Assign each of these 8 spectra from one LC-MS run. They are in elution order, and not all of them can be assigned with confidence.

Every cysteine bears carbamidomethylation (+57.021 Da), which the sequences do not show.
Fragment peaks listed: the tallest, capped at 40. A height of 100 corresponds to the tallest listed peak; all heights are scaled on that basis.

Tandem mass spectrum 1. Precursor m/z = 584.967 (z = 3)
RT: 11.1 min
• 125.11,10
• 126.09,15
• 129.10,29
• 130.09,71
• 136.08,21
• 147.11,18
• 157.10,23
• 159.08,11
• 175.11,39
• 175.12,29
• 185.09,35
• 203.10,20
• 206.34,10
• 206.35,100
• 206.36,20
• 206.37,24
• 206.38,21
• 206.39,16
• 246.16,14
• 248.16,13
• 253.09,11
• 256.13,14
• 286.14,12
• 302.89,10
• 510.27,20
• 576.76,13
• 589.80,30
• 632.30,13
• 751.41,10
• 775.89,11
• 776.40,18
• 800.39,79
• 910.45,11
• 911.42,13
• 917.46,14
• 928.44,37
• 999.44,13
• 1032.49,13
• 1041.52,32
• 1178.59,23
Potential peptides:
* TTTTAVHIQPAQEQ[+0.9840]AR, probability 60%
* TTTTAVHIQPAQ[+0.9840]EQAR, probability 35%
These differ only in where the modification sits.
Peak labels (best match):
- 175.11: a2
- 175.12: y1
- 185.09: b2-H2O
- 203.10: b2
- 246.16: y2
- 286.14: b3-H2O
- 589.80: y10^2+
- 632.30: y5
- 775.89: y14^2+
- 776.40: y14^2+ M+1
- 800.39: y7
- 911.42: y8-NH3
- 928.44: y8
- 1041.52: y9
- 1178.59: y10

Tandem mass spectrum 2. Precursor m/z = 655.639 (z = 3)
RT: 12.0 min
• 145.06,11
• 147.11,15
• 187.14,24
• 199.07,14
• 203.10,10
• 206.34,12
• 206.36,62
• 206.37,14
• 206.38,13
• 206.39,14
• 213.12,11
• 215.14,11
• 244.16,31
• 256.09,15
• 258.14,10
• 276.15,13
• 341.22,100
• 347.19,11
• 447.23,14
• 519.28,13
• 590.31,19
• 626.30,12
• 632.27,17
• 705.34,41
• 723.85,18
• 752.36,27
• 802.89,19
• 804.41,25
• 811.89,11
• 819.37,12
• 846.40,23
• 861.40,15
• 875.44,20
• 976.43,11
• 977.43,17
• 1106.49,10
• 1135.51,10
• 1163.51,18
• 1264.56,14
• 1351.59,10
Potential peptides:
* GSESTGPVTCR[+14.0157]DEYAPPK, probability 50%
* GSESTGPVTCRD[+14.0157]EYAPPK, probability 10%
* GSESTGPVTCRDE[+14.0157]YAPPK, probability 10%
These differ only in where the modification sits.
Peak labels (best match):
- 145.06: b2
- 147.11: y1
- 244.16: y2
- 256.09: b3-H2O
- 341.22: y3
- 723.85: y12^2+
- 752.36: y13^2+
- 802.89: y14^2+
- 846.40: y15^2+

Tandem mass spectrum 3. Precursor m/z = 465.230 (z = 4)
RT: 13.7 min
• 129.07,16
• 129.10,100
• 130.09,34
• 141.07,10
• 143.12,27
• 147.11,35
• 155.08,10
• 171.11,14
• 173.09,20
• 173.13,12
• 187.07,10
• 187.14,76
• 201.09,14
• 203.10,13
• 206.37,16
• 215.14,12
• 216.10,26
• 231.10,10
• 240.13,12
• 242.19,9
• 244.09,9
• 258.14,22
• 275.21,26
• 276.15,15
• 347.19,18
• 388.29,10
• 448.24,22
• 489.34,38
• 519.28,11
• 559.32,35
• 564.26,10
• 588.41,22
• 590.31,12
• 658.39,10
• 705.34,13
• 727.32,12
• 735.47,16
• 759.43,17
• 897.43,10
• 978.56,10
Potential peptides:
* TLKGETTTEAVDAATAEK plus a sodium ion in place of a proton (+21.982 Da), site not determined, probability 90%
Peak labels:
- 129.10: y1-H2O
- 130.09: y1-NH3
- 147.11: y1
- 187.14: a2
- 215.14: b2
- 258.14: y2-H2O
- 276.15: y2
- 347.19: y3
- 448.24: y4
- 519.28: y5
- 564.26: y11^2+
- 590.31: y6
- 727.32: y7
- 897.43: y9

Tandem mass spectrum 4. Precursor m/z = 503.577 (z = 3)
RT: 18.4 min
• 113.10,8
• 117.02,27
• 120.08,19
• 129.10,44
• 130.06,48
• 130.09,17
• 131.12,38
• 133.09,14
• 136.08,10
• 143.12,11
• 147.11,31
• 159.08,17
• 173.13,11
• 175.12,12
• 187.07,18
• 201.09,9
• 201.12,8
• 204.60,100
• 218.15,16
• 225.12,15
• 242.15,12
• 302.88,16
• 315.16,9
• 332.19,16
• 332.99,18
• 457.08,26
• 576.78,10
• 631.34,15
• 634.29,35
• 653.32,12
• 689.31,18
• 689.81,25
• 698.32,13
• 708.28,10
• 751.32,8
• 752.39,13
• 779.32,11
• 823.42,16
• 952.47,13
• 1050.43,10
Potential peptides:
* LQDAEEAVEAVNAK with a sodium ion in place of a proton (+21.982 Da) (unlocalised), probability 90%
Peak labels:
- 129.10: y1-H2O
- 130.09: y1-NH3
- 147.11: y1
- 201.12: y2-NH3
- 218.15: y2
- 225.12: b2-NH3
- 242.15: b2
- 315.16: y3-NH3
- 332.19: y3
- 576.78: y11^2+
- 634.29: y12^2+
- 653.32: y6
- 689.31: y13-H2O^2+
- 689.81: y13-NH3^2+
- 698.32: y13^2+
- 752.39: y7
- 823.42: y8
- 952.47: y9

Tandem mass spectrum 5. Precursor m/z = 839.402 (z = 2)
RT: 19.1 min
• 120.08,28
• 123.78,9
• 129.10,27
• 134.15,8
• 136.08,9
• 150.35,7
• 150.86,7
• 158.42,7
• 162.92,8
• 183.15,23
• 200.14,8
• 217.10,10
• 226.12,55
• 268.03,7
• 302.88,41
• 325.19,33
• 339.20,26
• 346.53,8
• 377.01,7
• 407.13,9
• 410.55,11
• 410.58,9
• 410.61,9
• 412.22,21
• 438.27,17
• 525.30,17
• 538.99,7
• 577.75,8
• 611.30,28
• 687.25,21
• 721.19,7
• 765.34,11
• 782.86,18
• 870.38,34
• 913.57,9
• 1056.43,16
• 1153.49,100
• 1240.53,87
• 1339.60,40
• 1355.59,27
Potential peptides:
* LPQVSPADSGDYVCR[+14.0157], probability 80%
* LPQVSPADSGD[+14.0157]YVCR, probability 5%
These differ only in where the modification sits.
Peak labels (best match):
- 136.08: imm Y
- 183.15: a2
- 226.12: int(PQ)
- 325.19: int(PQV)
- 339.20: b3
- 412.22: int(PQVS)
- 438.27: b4
- 525.30: b5
- 611.30: y4
- 782.86: y14^2+
- 870.38: y7
- 1056.43: y9
- 1153.49: y10
- 1240.53: y11
- 1339.60: y12

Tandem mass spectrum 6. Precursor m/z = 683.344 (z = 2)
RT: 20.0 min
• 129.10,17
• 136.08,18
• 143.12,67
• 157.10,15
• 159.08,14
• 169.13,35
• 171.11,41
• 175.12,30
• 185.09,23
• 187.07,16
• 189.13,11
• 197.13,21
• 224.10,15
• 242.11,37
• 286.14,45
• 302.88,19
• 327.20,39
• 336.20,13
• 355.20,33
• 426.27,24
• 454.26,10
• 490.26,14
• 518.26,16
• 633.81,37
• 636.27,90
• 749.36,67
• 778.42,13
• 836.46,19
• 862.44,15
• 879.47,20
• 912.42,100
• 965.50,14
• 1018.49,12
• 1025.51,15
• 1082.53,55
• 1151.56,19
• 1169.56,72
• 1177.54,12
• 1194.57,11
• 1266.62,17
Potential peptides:
* VPSGLYLGTCE[+14.0157]R, probability 70%
* VPSGLYLGTCER[+14.0157], probability 20%
These differ only in where the modification sits.
Peak labels (best match):
- 136.08: imm Y
- 143.12: int(GL-CO)
- 157.10: int(PS-CO)
- 159.08: int(GT)
- 169.13: a2
- 171.11: int(GL)
- 175.12: y1
- 185.09: int(PS)
- 197.13: b2
- 224.10: int(PSG-H2O)
- 242.11: int(PSG)
- 355.20: int(PSGL)
- 426.27: a5
- 454.26: b5
- 518.26: int(PSGLY)
- 633.81: y11^2+
- 636.27: y5
- 749.36: y6
- 912.42: y7
- 1025.51: y8
- 1082.53: y9
- 1169.56: y10
- 1266.62: y11

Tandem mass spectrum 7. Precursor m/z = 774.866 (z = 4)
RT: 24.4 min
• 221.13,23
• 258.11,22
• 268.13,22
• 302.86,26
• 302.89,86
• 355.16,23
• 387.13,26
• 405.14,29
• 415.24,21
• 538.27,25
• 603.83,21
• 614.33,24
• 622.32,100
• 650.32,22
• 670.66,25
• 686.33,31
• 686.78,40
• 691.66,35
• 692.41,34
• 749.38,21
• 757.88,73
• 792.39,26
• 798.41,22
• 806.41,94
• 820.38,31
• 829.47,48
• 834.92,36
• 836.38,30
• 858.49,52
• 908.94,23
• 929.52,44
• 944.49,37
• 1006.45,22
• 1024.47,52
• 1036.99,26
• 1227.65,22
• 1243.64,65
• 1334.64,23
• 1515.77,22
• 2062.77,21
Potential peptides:
* GFP[+15.9949]GPP[+15.9949]GPDGLP[+15.9949]GSM[+15.9949]GPP[+15.9949]GTP[+15.9949]SVDHGFLVTR, probability 30%
Peak labels:
- 258.11: int(P[+15.9949]GS)
- 268.13: int(P[+15.9949]GP)
- 405.14: int(P[+15.9949]GSM[+15.9949])
- 415.24: y7^2+
- 622.32: y11^2+
- 691.66: y20^3+
- 692.41: y6
- 757.88: y14^2+
- 806.41: y15^2+
- 829.47: y7
- 834.92: y16^2+
- 944.49: y8
- 1006.45: b11-H2O
- 1024.47: b11
- 1036.99: y20^2+
- 1243.64: y11

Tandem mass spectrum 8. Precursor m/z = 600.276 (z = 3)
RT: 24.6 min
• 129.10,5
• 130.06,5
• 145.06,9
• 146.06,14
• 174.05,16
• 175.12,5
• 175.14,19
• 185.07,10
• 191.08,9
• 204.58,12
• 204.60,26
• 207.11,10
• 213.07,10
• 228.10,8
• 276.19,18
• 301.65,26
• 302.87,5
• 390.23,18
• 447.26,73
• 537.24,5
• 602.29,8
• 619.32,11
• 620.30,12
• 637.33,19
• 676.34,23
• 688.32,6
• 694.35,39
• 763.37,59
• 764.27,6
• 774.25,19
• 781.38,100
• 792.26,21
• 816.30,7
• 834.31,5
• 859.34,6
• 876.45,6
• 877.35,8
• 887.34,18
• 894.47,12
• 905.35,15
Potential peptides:
* GPVGSQVATPLAAFTSDK plus an iron(III) ion in place of three protons (+52.911 Da), site not determined, probability 25%
Peak labels:
- 129.10: y1-H2O
- 774.25: y7-H2O
- 792.26: y7
- 876.45: b10-H2O
- 887.34: y8-H2O
- 894.47: b10
- 905.35: y8

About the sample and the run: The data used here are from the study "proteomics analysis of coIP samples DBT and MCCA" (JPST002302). This sample is of Mus musculus origin. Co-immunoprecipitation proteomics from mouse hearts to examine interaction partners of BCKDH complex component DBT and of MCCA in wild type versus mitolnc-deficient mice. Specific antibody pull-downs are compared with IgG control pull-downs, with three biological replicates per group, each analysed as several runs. Sample details: genotype: wild type; treatment: IgG control pull-down. Digestion of the proteins employed trypsin. Spectra were acquired by HCD fragmentation; the instrument was Q Exactive.